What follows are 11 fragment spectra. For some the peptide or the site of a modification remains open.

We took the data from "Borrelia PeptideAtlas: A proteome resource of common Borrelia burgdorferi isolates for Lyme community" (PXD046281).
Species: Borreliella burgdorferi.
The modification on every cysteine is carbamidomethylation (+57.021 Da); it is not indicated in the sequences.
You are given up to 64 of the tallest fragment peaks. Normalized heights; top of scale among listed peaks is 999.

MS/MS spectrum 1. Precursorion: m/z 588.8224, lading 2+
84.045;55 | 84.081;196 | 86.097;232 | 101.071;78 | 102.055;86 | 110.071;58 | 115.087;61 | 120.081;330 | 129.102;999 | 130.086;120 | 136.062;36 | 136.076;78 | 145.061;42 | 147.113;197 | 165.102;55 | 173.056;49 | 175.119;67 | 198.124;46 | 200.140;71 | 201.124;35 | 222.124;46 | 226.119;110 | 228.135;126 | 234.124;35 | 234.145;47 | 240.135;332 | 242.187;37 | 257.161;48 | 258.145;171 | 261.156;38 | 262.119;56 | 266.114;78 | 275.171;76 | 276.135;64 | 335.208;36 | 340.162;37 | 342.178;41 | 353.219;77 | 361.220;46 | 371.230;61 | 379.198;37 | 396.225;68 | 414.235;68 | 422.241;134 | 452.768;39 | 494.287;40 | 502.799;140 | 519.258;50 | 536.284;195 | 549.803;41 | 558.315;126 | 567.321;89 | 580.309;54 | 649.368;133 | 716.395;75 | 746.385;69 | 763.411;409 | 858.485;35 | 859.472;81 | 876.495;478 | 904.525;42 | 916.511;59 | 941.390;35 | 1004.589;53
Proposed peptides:
1) [Acetyl]-EKLNINFQK isolated at M+1: strong, 90%
Modified residues: acetylation on the N-terminus
Formula: C53H86N14O16
Bond coverage: 8 of 8
Order not fixed by the main ion series: none
Explained peaks:
84.045;55 <imm(E-H2O)> | 84.081;196 <imm(K-NH3)> | 86.097;232 <imm(L/I)> | 101.071;78 <imm(Q)> | 102.055;86 <imm(E)> | 110.071;58 <none> | 115.087;61 <none> | 120.081;330 <imm(F)> | 129.102;999 <y1-H2O+> | 130.086;120 <y1-NH3+> | 136.062;36 <none> | 136.076;78 <none> | 145.061;42 <none> | 147.113;197 <y1+> | 165.102;55 <none> | 173.056;49 <none> | 175.119;67 <none> | 198.124;46 <none> | 200.140;71 <int LN-CO> | 201.124;35 <none> | 222.124;46 <none> | 226.119;110 <none> | 228.135;126 <int LN> | 234.124;35 <int NF-CO> | 234.145;47 <none> | 240.135;332 <none> | 242.187;37 <int KL> | 257.161;48 <y2-H2O+> | 258.145;171 <y2-NH3+> | 261.156;38 <none> | 262.119;56 <int NF> | 266.114;78 <none> | 275.171;76 <y2+> | 276.135;64 <int FQ> | 335.208;36 <none> | 340.162;37 <none> | 342.178;41 <int NIN> | 353.219;77 <none> | 361.220;46 <none> | 371.230;61 <none> | 379.198;37 <none> | 396.225;68 <none> | 414.235;68 <none> | 422.241;134 <y3+> | 452.768;39 <none> | 494.287;40 <y8-NH3++> | 502.799;140 <y8++> | 519.258;50 <y4-NH3+> | 536.284;195 <y4+> | 549.803;41 <none> | 558.315;126 <none> | 567.321;89 <none> | 580.309;54 <none> | 649.368;133 <y5+> | 716.395;75 <none> | 746.385;69 <y6-NH3+> | 763.411;409 <y6+> | 858.485;35 <none> | 859.472;81 <y7-NH3+> | 876.495;478 <y7+> | 904.525;42 <none> | 916.511;59 <none> | 941.390;35 <none> | 1004.589;53 <y8+>

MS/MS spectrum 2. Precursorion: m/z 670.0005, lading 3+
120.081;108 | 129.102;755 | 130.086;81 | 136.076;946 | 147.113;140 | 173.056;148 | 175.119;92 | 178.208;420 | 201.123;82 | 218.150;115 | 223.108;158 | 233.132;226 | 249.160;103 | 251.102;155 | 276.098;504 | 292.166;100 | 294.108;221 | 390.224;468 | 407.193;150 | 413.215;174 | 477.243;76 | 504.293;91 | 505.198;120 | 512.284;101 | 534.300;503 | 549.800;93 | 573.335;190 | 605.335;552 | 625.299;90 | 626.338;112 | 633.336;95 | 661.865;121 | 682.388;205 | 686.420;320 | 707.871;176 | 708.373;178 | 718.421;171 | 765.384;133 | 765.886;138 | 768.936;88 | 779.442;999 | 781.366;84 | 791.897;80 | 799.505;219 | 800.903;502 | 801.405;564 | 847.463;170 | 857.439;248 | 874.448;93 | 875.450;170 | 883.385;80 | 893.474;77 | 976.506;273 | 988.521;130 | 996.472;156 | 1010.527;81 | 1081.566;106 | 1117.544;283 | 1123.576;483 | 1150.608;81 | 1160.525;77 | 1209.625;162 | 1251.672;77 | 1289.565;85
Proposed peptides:
1) [Acetyl]-SYIADYKFEELAGSSRK isolated at M+2: very strong, 99%
Modified residues: acetylation on the N-terminus
Formula: C90H136N22O30
Bond coverage: 11 of 16
Order not fixed by the main ion series: S1-Y2, A4-D5, G13-R16
Explained peaks:
120.081;108 <imm(F)> | 129.102;755 <y1-H2O+> | 130.086;81 <y1-NH3+> | 136.076;946 <imm(Y)> | 147.113;140 <y1+> | 173.056;148 <none> | 175.119;92 <none> | 178.208;420 <none> | 201.123;82 <none> | 218.150;115 <none> | 223.108;158 <none> | 233.132;226 <none> | 249.160;103 <none> | 251.102;155 <none> | 276.098;504 <none> | 292.166;100 <none> | 294.108;221 <none> | 390.224;468 <none> | 407.193;150 <int DYK> | 413.215;174 <none> | 477.243;76 <none> | 504.293;91 <none> | 505.198;120 <none> | 512.284;101 <none> | 534.300;503 <y5+> | 549.800;93 <none> | 573.335;190 <none> | 605.335;552 <y6+> | 625.299;90 <none> | 626.338;112 <y11++> | 633.336;95 <none> | 661.865;121 <none> | 682.388;205 <none> | 686.420;320 <none> | 707.871;176 <y12++> | 708.373;178 <y12++ iso1> | 718.421;171 <y7+> | 765.384;133 <none> | 765.886;138 <none> | 768.936;88 <none> | 779.442;999 <none> | 781.366;84 <none> | 791.897;80 <y14-H2O++> | 799.505;219 <none> | 800.903;502 <y14++> | 801.405;564 <y14++ iso1> | 847.463;170 <y8+> | 857.439;248 <y15++> | 874.448;93 <none> | 875.450;170 <none> | 883.385;80 <none> | 893.474;77 <none> | 976.506;273 <y9+> | 988.521;130 <none> | 996.472;156 <none> | 1010.527;81 <none> | 1081.566;106 <none> | 1117.544;283 <none> | 1123.576;483 <y10+> | 1150.608;81 <none> | 1160.525;77 <none> | 1209.625;162 <none> | 1251.672;77 <y11+> | 1289.565;85 <none>

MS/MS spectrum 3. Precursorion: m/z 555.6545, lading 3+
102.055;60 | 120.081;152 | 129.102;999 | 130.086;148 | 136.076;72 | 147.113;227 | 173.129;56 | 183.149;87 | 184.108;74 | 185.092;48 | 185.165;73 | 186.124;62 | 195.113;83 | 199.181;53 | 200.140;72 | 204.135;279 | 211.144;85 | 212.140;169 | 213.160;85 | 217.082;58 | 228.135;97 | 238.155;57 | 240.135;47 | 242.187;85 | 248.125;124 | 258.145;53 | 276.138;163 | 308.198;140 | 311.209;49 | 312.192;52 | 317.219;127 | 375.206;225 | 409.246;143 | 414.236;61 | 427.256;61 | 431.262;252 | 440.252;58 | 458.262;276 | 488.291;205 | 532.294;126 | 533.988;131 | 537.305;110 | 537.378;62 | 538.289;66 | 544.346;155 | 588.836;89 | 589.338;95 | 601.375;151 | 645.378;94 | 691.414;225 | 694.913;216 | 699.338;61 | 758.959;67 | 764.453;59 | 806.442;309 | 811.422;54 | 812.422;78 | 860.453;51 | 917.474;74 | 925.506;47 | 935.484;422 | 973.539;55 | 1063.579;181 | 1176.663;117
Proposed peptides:
1) M[Oxidation]KVILKEDFINLGK isolated at M+1: very strong, 99%
Modified residues: oxidation on M1
Formula: C76H130N18O21S
Bond coverage: 13 of 13
Order not fixed by the main ion series: none
Explained peaks:
102.055;60 <imm(E)> | 120.081;152 <imm(F)> | 129.102;999 <y1-H2O+> | 130.086;148 <y1-NH3+> | 136.076;72 <none> | 147.113;227 <y1+> | 173.129;56 <none> | 183.149;87 <none> | 184.108;74 <none> | 185.092;48 <none> | 185.165;73 <int VI-CO> | 186.124;62 <y2-H2O+> | 195.113;83 <none> | 199.181;53 <none> | 200.140;72 <int IN-CO> | 204.135;279 <y2+> | 211.144;85 <none> | 212.140;169 <b2-CH4SO+> | 213.160;85 <int VI> | 217.082;58 <none> | 228.135;97 <int IN> | 238.155;57 <none> | 240.135;47 <int KE-H2O> | 242.187;85 <int LK> | 248.125;124 <none> | 258.145;53 <int KE> | 276.138;163 <b2+> | 308.198;140 <none> | 311.209;49 <b3-CH4SO+> | 312.192;52 <none> | 317.219;127 <y3+> | 375.206;225 <b3+> | 409.246;143 <none> | 414.236;61 <y4-NH3+> | 427.256;61 <none> | 431.262;252 <y4+> | 440.252;58 <none> | 458.262;276 <none> | 488.291;205 <b4+> | 532.294;126 <y9++> | 533.988;131 <precursor-CH4SO+++> | 537.305;110 <none> | 537.378;62 <b5-CH4SO+> | 538.289;66 <none> | 544.346;155 <y5+> | 588.836;89 <y10++> | 589.338;95 <y10++ iso1> | 601.375;151 <b5+> | 645.378;94 <y11++> | 691.414;225 <y6+> | 694.913;216 <y12++> | 699.338;61 <none> | 758.959;67 <y13++> | 764.453;59 <none> | 806.442;309 <y7+> | 811.422;54 <none> | 812.422;78 <none> | 860.453;51 <none> | 917.474;74 <y8-H2O+> | 925.506;47 <none> | 935.484;422 <y8+> | 973.539;55 <b8+> | 1063.579;181 <y9+> | 1176.663;117 <y10+>

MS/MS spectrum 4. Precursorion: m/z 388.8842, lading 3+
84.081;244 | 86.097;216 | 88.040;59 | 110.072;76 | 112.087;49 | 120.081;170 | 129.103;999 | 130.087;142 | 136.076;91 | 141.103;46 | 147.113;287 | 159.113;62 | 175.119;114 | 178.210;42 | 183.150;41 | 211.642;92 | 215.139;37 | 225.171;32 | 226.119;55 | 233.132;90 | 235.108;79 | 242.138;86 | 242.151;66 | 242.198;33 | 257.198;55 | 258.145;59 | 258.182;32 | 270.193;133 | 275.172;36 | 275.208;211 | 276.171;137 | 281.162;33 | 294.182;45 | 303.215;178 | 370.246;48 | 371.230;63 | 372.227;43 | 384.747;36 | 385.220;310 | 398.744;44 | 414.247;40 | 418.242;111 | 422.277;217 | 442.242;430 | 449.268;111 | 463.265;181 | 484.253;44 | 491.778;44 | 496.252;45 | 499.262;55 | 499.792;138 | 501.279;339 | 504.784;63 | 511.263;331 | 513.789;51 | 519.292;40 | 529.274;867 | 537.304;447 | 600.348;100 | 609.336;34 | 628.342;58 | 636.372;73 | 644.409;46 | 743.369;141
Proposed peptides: none found

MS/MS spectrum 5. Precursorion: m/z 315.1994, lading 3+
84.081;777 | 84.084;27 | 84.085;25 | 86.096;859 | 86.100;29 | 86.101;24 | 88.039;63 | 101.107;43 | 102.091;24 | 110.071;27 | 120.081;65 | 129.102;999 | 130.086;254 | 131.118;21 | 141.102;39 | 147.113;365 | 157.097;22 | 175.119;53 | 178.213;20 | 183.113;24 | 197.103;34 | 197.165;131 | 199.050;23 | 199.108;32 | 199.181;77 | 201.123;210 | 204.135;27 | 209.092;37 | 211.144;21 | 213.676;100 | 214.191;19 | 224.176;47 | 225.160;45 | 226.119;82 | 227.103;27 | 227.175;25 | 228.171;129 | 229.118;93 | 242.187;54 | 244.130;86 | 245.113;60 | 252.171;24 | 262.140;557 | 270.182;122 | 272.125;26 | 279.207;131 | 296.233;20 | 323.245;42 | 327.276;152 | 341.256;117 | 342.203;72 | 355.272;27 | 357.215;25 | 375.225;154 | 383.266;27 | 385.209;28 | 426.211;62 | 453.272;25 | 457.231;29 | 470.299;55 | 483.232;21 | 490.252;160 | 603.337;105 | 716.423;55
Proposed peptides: unknown

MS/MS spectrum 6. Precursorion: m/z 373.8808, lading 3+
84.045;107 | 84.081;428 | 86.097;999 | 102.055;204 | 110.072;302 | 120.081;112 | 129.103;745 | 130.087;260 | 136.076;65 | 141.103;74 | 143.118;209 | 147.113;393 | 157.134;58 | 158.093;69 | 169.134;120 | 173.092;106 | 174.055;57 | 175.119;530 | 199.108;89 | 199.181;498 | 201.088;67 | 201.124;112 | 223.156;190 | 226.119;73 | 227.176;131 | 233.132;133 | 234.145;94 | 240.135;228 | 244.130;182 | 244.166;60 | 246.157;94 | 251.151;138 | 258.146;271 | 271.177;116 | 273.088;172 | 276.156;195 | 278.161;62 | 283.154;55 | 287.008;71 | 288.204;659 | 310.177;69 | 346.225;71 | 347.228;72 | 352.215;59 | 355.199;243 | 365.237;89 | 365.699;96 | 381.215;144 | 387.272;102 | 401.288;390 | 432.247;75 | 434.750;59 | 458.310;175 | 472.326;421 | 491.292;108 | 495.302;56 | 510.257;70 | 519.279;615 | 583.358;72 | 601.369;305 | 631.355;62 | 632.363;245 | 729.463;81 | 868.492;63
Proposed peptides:
1) M[Oxidation]IEKEAIIR isolated at M+1: very strong, 99%
Modified residues: oxidation on M1
Formula: C48H87N13O15S
Bond coverage: 6 of 8
Order not fixed by the main ion series: M1-E3
Explained peaks:
84.045;107 <imm(E-H2O)> | 84.081;428 <imm(K-NH3)> | 86.097;999 <imm(L/I)> | 102.055;204 <imm(E)> | 110.072;302 <none> | 120.081;112 <none> | 129.103;745 <none> | 130.087;260 <none> | 136.076;65 <none> | 141.103;74 <none> | 143.118;209 <none> | 147.113;393 <none> | 157.134;58 <none> | 158.093;69 <y1-NH3+> | 169.134;120 <none> | 173.092;106 <none> | 174.055;57 <none> | 175.119;530 <y1+> | 199.108;89 <none> | 199.181;498 <none> | 201.088;67 <none> | 201.124;112 <none> | 223.156;190 <none> | 226.119;73 <none> | 227.176;131 <none> | 233.132;133 <a2+> | 234.145;94 <none> | 240.135;228 <none> | 244.130;182 <none> | 244.166;60 <none> | 246.157;94 <none> | 251.151;138 <none> | 258.146;271 <none> | 271.177;116 <y2-NH3+> | 273.088;172 <none> | 276.156;195 <none> | 278.161;62 <none> | 283.154;55 <none> | 287.008;71 <none> | 288.204;659 <y2+> | 310.177;69 <none> | 346.225;71 <none> | 347.228;72 <none> | 352.215;59 <precursor-CH4SO+++> | 355.199;243 <none> | 365.237;89 <y6++> | 365.699;96 <none> | 381.215;144 <none> | 387.272;102 <none> | 401.288;390 <y3+> | 432.247;75 <none> | 434.750;59 <none> | 458.310;175 <none> | 472.326;421 <y4+> | 491.292;108 <none> | 495.302;56 <none> | 510.257;70 <none> | 519.279;615 <none> | 583.358;72 <y5-H2O+> | 601.369;305 <y5+> | 631.355;62 <none> | 632.363;245 <none> | 729.463;81 <y6+> | 868.492;63 <none>

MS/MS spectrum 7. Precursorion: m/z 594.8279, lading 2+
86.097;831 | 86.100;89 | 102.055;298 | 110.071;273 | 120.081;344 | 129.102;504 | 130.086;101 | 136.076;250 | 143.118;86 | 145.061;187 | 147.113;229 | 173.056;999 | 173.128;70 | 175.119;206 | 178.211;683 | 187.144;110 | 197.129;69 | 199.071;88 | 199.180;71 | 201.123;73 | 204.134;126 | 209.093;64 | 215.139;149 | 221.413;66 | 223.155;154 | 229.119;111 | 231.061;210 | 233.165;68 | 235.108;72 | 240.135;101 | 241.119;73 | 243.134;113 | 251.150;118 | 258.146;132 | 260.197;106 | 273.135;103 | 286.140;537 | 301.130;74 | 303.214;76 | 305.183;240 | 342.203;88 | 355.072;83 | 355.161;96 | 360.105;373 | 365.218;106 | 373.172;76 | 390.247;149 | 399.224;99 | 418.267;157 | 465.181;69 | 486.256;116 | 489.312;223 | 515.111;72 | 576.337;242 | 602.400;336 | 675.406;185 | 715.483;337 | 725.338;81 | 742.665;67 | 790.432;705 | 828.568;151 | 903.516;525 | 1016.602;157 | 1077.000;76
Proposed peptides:
1) [Acetyl]-EILDVSALTGK isolated at M+1: strong, 90%
Modified residues: acetylation on the N-terminus
Formula: C52H90N12O19
Bond coverage: 9 of 10
Order not fixed by the main ion series: S6-A7
Explained peaks:
86.097;831 <imm(L/I)> | 86.100;89 <none> | 102.055;298 <imm(E)> | 110.071;273 <none> | 120.081;344 <none> | 129.102;504 <y1-H2O+> | 130.086;101 <y1-NH3+> | 136.076;250 <none> | 143.118;86 <none> | 145.061;187 <none> | 147.113;229 <y1+> | 173.056;999 <none> | 173.128;70 <none> | 175.119;206 <none> | 178.211;683 <none> | 187.144;110 <none> | 197.129;69 <none> | 199.071;88 <none> | 199.180;71 <none> | 201.123;73 <none> | 204.134;126 <y2+> | 209.093;64 <none> | 215.139;149 <none> | 221.413;66 <none> | 223.155;154 <none> | 229.119;111 <none> | 231.061;210 <none> | 233.165;68 <none> | 235.108;72 <none> | 240.135;101 <int VSA-H2O> | 241.119;73 <none> | 243.134;113 <none> | 251.150;118 <none> | 258.146;132 <int VSA> | 260.197;106 <none> | 273.135;103 <none> | 286.140;537 <none> | 301.130;74 <none> | 303.214;76 <none> | 305.183;240 <y3+> | 342.203;88 <int ILD> | 355.072;83 <none> | 355.161;96 <none> | 360.105;373 <none> | 365.218;106 <none> | 373.172;76 <int DVSA> | 390.247;149 <none> | 399.224;99 <none> | 418.267;157 <y4+> | 465.181;69 <none> | 486.256;116 <none> | 489.312;223 <none> | 515.111;72 <none> | 576.337;242 <y6+> | 602.400;336 <none> | 675.406;185 <y7+> | 715.483;337 <none> | 725.338;81 <none> | 742.665;67 <none> | 790.432;705 <y8+> | 828.568;151 <none> | 903.516;525 <y9+> | 1016.602;157 <y10+> | 1077.000;76 <none>

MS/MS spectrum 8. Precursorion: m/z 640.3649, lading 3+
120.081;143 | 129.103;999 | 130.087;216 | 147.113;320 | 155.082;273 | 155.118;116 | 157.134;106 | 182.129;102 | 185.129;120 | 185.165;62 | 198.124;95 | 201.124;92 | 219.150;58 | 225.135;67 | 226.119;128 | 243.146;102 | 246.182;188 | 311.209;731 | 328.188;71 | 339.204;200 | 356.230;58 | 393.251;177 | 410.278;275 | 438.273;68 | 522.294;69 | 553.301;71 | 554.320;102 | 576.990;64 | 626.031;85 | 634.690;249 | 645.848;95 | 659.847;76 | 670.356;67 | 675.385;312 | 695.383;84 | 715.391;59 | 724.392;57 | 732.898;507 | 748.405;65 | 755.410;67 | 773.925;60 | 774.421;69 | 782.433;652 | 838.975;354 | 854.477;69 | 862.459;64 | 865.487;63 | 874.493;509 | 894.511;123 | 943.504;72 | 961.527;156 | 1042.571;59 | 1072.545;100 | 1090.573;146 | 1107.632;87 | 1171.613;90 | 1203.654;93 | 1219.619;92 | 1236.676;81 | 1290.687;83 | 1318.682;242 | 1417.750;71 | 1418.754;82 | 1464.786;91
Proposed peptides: no peptide assigned

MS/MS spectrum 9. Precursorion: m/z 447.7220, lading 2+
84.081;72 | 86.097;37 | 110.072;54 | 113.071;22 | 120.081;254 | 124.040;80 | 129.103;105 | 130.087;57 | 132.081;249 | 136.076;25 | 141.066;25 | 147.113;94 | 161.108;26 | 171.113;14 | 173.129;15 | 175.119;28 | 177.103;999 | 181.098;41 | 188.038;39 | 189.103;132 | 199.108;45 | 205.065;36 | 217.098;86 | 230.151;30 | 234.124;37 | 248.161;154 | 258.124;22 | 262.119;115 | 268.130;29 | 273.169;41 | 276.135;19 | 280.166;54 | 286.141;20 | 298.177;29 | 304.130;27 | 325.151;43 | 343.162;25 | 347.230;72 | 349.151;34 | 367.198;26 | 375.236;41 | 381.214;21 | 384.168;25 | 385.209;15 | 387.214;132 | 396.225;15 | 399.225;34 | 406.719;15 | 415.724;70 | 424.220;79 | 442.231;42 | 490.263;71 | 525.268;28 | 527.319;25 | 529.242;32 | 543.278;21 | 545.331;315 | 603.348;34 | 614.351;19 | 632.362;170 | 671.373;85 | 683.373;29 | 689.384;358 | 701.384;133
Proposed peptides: not identified

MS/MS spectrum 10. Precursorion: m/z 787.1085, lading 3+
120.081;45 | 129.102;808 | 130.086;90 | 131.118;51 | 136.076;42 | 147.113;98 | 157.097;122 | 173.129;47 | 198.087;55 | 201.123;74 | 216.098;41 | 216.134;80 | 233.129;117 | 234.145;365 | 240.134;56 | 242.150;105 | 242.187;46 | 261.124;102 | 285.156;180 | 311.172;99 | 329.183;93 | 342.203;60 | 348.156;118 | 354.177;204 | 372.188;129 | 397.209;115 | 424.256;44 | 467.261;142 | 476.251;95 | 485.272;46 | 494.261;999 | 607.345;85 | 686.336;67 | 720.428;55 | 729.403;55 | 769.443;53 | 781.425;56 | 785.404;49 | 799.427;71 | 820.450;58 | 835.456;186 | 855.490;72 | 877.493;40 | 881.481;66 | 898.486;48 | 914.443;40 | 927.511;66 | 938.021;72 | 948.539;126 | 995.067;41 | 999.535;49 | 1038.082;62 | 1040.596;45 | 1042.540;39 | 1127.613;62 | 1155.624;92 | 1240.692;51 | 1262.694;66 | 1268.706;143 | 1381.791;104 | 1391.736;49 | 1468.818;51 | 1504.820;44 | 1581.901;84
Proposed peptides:
1) [Acetyl]-IQ[Deamidated]SIIKELEGEKIDIIPYSK: strong, 90%
Modified residues: acetylation on the N-terminus and deamidation on Q2
Formula: C108H179N23O35
Error: +4.4 ppm
Bond coverage: 14 of 19
Order not fixed by the main ion series: I1-Q2, S3-I4, K6-E7, G10-K12
Explained peaks:
120.081;45 <none> | 129.102;808 <y1-H2O+> | 130.086;90 <y1-NH3+> | 131.118;51 <none> | 136.076;42 <imm(Y)> | 147.113;98 <y1+> | 157.097;122 <none> | 173.129;47 <int SI-CO> | 198.087;55 <none> | 201.123;74 <int SI> | 216.098;41 <none> | 216.134;80 <y2-H2O+> | 233.129;117 <int PY-CO> | 234.145;365 <y2+> | 240.134;56 <none> | 242.150;105 <none> | 242.187;46 <int IK> | 261.124;102 <int PY> | 285.156;180 <none> | 311.172;99 <none> | 329.183;93 <none> | 342.203;60 <int IDI> | 348.156;118 <int PYS> | 354.177;204 <none> | 372.188;129 <none> | 397.209;115 <y3+> | 424.256;44 <none> | 467.261;142 <none> | 476.251;95 <y4-H2O+> | 485.272;46 <b4+> | 494.261;999 <y4+> | 607.345;85 <y5+> | 686.336;67 <none> | 720.428;55 <y6+> | 729.403;55 <none> | 769.443;53 <none> | 781.425;56 <precursor-NH3+++> | 785.404;49 <none> | 799.427;71 <none> | 820.450;58 <b14++> | 835.456;186 <y7+> | 855.490;72 <b7+> | 877.493;40 <none> | 881.481;66 <y15++> | 898.486;48 <none> | 914.443;40 <none> | 927.511;66 <none> | 938.021;72 <y16++> | 948.539;126 <y8+> | 995.067;41 <none> | 999.535;49 <none> | 1038.082;62 <y18++> | 1040.596;45 <none> | 1042.540;39 <none> | 1127.613;62 <none> | 1155.624;92 <none> | 1240.692;51 <none> | 1262.694;66 <y11+> | 1268.706;143 <none> | 1381.791;104 <none> | 1391.736;49 <y12+> | 1468.818;51 <none> | 1504.820;44 <y13+> | 1581.901;84 <none>

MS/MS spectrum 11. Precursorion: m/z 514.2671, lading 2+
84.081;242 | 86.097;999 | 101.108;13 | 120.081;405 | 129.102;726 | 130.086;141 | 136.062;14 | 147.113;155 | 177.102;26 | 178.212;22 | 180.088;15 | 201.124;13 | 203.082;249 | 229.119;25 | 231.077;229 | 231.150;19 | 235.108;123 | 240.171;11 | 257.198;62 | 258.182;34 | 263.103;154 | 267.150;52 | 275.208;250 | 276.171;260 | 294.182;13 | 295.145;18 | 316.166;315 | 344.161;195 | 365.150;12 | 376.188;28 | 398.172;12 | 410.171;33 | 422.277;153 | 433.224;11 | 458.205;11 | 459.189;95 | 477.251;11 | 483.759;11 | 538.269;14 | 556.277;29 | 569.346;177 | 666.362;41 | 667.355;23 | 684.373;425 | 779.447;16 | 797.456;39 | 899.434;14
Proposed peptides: no peptide assigned